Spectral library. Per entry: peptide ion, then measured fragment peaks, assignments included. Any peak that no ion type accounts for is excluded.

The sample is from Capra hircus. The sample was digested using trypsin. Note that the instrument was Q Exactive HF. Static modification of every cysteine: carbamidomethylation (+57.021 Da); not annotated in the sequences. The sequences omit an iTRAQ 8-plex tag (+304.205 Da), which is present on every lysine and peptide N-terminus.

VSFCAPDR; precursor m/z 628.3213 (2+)
```
mz 112.0869 intens 12 = R-NH3 immonium
mz 133.0430 intens 18 = C(cam) immonium
mz 158.0929 intens 10 = y1-NH3
mz 175.1191 intens 100 = y1
mz 273.1209 intens 11 = y2-NH3
mz 370.1718 intens 50 = y3-NH3
mz 376.2823 intens 6 = a1
mz 387.1988 intens 19 = y3
mz 404.2762 intens 36 = b1
mz 441.2073 intens 11 = y4-NH3
mz 458.2366 intens 18 = y4
mz 473.2971 intens 7 = b2-H2O
mz 491.3091 intens 10 = b2
mz 601.2429 intens 4 = y5-NH3
mz 610.3845 intens 3 = a3
mz 618.2628 intens 18 = y5
mz 620.3679 intens 6 = b3-H2O
mz 638.3756 intens 6 = b3
mz 765.3369 intens 16 = y6
mz 770.4144 intens 7 = a4
mz 798.4033 intens 9 = b4
mz 852.3673 intens 67 = y7
mz 869.4481 intens 4 = b5
mz 1081.5262 intens 3 = b7
```
Confidence: 0.99

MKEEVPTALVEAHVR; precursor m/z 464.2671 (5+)
```
mz 102.0549 intens 73 = E immonium
mz 104.0528 intens 32 = M immonium
mz 110.0713 intens 43 = H immonium
mz 145.0990 intens 36 = internal TA-CO
mz 157.1334 intens 14 = internal AL-CO
mz 171.1129 intens 39 = internal PT-CO
mz 173.0921 intens 24 = internal TA
mz 175.1190 intens 28 = y1
mz 181.0965 intens 34 = internal PT-H2O
mz 185.1293 intens 10 = internal AL
mz 199.1077 intens 22 = internal PT
mz 201.1236 intens 6 = internal EV-CO
mz 206.1272 intens 7 = y3²⁺
mz 209.1041 intens 9 = internal AH
mz 229.1190 intens 5 = internal EV
mz 241.0824 intens 12 = internal EE-H2O
mz 241.6458 intens 5 = y4²⁺
mz 252.1342 intens 34 = internal PTA-H2O
mz 259.0920 intens 10 = internal EE
mz 270.1449 intens 29 = internal PTA
mz 274.1875 intens 16 = y2
mz 286.1760 intens 11 = internal TAL
mz 338.1463 intens 10 = internal EAH
mz 355.7022 intens 7 = y6²⁺
mz 364.8770 intens 11 = y10³⁺
mz 383.2281 intens 13 = internal PTAL
mz 394.2197 intens 12 = y3-NH3
mz 408.2567 intens 9 = a1
mz 411.2476 intens 14 = y3
mz 412.2415 intens 10 = y7²⁺
mz 434.7761 intens 79 = b2²⁺
mz 436.2480 intens 40 = b1
mz 437.2168 intens 6 = internal VEAH
mz 447.7655 intens 4 = y8²⁺
mz 482.2839 intens 45 = y4
mz 498.2874 intens 6 = y9²⁺
mz 499.2972 intens 96 = b3²⁺
mz 546.8116 intens 6 = y10²⁺
mz 547.3154 intens 7 = y10²⁺ iso1
mz 563.8181 intens 100 = b4²⁺
mz 593.3207 intens 6 = y5-H2O
mz 594.3043 intens 5 = y5-NH3
mz 611.3257 intens 73 = y5
mz 613.3474 intens 9 = b5²⁺
mz 691.3879 intens 4 = internal KEE
mz 693.3799 intens 13 = y6-NH3
mz 710.3943 intens 73 = y6
mz 823.4756 intens 38 = y7
mz 894.5140 intens 35 = y8
mz 978.5389 intens 6 = y9-NH3
mz 995.5617 intens 24 = y9
```
Confidence: 0.99

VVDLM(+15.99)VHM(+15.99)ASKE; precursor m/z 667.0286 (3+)
```
mz 110.0711 intens 100 = H immonium
mz 305.2101 intens 10 = tag ion
mz 376.2834 intens 7 = a1
mz 404.2753 intens 33 = b1
mz 503.3457 intens 14 = b2
mz 580.3577 intens 5 = y2
mz 618.3713 intens 36 = b3
mz 731.4570 intens 19 = b4
mz 738.4310 intens 18 = y4
mz 814.4961 intens 16 = b5-CH4SO
mz 821.4648 intens 23 = y5-CH4SO
mz 878.4870 intens 13 = b5
mz 913.5619 intens 10 = b6-CH4SO
mz 958.5239 intens 8 = y6-CH4SO
```
Confidence: 0.99

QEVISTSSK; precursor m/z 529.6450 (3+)
```
mz 101.0710 intens 4 = Q immonium
mz 102.0549 intens 12 = E immonium
mz 161.0922 intens 7 = internal ST-CO
mz 171.0763 intens 9 = internal ST-H2O
mz 183.1123 intens 5 = internal IS-H2O
mz 189.0866 intens 4 = internal ST
mz 201.1242 intens 5 = internal IS
mz 269.6781 intens 2 = y2²⁺
mz 305.2088 intens 14 = tag ion
mz 405.2722 intens 3 = a1
mz 433.2669 intens 42 = b1
mz 451.3137 intens 21 = y1
mz 504.3022 intens 7 = y7-H2O²⁺
mz 520.3382 intens 2 = y2-H2O
mz 534.3156 intens 14 = a2
mz 538.3469 intens 18 = y2
mz 545.2844 intens 2 = b2-NH3
mz 562.3098 intens 100 = b2
mz 625.3794 intens 17 = y3
mz 633.3824 intens 11 = a3
mz 661.3783 intens 54 = b3
mz 726.4259 intens 6 = y4
mz 774.4659 intens 8 = b4
mz 795.4524 intens 2 = y5-H2O
mz 813.4608 intens 9 = y5
mz 843.4855 intens 5 = b5-H2O
mz 926.5311 intens 2 = y6
```
Confidence: 0.99

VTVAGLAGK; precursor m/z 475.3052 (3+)
```
mz 101.0712 intens 5 = internal AG-CO
mz 129.0661 intens 8 = internal AG
mz 143.1183 intens 19 = internal VA-CO
mz 157.1336 intens 5 = internal LA-CO
mz 171.1128 intens 12 = internal VA
mz 185.1286 intens 2 = internal LA
mz 226.1608 intens 3 = y1²⁺
mz 242.1498 intens 5 = internal AGL
mz 254.6731 intens 3 = y2²⁺
mz 290.1901 intens 1 = y3²⁺
mz 305.2081 intens 20 = tag ion
mz 329.1817 intens 1 = internal TVAG
mz 338.2188 intens 13 = y4-NH3²⁺
mz 366.7318 intens 3 = y5-NH3²⁺
mz 376.2833 intens 8 = a1
mz 404.2767 intens 62 = b1
mz 451.3145 intens 22 = y1
mz 477.3295 intens 4 = a2
mz 487.3140 intens 54 = b2-H2O
mz 505.3245 intens 64 = b2
mz 508.3354 intens 83 = y2
mz 576.4002 intens 12 = a3
mz 579.3729 intens 44 = y3
mz 586.3836 intens 20 = b3-H2O
mz 604.3935 intens 52 = b3
mz 647.4310 intens 3 = a4
mz 657.4244 intens 2 = b4-H2O
mz 675.4291 intens 25 = b4
mz 692.4579 intens 3 = y4
mz 714.4364 intens 5 = b5-H2O
mz 732.4520 intens 100 = b5
mz 749.4794 intens 5 = y5
mz 817.5380 intens 3 = a6
mz 820.5187 intens 2 = y6
mz 845.5378 intens 6 = b6
```
Confidence: 0.99